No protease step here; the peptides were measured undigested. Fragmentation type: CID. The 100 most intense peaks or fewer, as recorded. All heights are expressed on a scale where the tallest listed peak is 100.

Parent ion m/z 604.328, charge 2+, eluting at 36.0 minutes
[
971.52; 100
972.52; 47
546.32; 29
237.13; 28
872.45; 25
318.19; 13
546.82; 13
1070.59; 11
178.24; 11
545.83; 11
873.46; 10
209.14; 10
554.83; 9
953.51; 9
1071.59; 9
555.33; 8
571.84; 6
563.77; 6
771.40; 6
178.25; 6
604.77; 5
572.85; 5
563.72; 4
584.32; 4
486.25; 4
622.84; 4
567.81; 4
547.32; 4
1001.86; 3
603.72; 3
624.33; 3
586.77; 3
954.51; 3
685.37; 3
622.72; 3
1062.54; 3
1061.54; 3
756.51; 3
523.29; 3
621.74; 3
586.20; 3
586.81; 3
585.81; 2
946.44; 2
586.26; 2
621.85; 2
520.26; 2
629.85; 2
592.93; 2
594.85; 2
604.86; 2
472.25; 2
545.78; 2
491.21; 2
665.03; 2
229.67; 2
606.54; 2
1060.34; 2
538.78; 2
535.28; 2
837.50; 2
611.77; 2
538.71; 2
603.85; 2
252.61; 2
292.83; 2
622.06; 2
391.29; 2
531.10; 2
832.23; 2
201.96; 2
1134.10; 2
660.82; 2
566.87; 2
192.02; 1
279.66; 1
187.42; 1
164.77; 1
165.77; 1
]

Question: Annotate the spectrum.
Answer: 209.14 a2; 237.13 b2; 318.19 b3-18; 523.29 y4; 584.32 b5; 624.33 y5; 685.37 b6; 771.40 y6; 872.45 y7; 873.46 y7 13C; 953.51 y8-18; 954.51 y8-18 13C; 971.52 y8; 972.52 y8 13C; 1061.54 b9; 1062.54 b9 13C; 1070.59 y9; 1071.59 y9 13C

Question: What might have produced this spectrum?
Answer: HVVTFTFTQK
Confidence: 99%

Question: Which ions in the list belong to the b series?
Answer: b2, b5, b6 and b9.